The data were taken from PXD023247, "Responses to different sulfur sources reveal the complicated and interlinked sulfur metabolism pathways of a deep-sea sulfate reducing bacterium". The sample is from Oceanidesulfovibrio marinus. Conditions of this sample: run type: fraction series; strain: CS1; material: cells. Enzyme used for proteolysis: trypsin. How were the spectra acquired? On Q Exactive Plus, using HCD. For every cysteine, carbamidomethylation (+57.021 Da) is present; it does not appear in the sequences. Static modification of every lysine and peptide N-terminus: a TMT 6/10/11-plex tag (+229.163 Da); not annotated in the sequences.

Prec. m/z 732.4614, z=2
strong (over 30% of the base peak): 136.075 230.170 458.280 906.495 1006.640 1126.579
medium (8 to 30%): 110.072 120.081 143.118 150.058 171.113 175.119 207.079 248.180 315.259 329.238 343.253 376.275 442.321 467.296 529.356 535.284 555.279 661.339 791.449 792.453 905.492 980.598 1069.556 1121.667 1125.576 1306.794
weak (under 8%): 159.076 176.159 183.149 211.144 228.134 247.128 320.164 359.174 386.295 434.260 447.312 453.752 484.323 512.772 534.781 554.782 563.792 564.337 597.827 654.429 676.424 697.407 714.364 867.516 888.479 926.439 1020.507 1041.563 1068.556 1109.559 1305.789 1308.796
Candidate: LDPAALGLPLVR
Estimated probability: 99%
Chemical formula: C65[13C]4H119N16[15N]O17
Mass error: +0.6 ppm
Backbone bonds with an ion: 7 of 11
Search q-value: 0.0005
Measured neutral mass: 1462.908 Da
Stretches of unproven order: P3-A5, P9-V11
Peak annotations: 175.12 y1 | 484.32 y4 | 654.43 y6 | 1006.64 y10 | 1121.67 y11 | 343.25 b1 | 458.28 b2 | 697.41 b5 | 867.52 b7 | 980.60 b8 | 467.30 y4-NH3 | 315.26 a1 | 230.17 tag ion